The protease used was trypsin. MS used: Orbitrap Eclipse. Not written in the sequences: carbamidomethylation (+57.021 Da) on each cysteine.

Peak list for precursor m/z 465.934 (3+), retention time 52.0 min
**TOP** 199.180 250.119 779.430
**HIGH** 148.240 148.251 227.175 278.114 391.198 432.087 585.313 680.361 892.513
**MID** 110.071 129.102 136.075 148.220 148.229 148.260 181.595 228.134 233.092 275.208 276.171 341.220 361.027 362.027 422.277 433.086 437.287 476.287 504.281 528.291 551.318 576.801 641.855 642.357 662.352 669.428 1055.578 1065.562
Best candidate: LINYLVEEFKK
Probability correct: 99%
Other possibilities: -
Elemental formula: C67H106N14O18
Bond coverage: 9 of 10
Ion assignments: y1-H2O = 129.102, imm Y = 136.075, a2 = 199.180, b2 = 227.175, internal IN = 228.134, internal NY-CO = 250.119, y2 = 275.208, internal FK = 276.171, internal NY = 278.114, b3 = 341.220, internal INY = 391.198, y3 = 422.277, a4 = 476.287, b4 = 504.281, y8²⁺ = 528.291, y4 = 551.318, y9-NH3²⁺ = 576.801, y9²⁺ = 585.313, y10²⁺ = 641.855, y10²⁺ isotope = 642.357, y5-H2O = 662.352, y5 = 680.361, y6 = 779.430, y7 = 892.513, y8 = 1055.578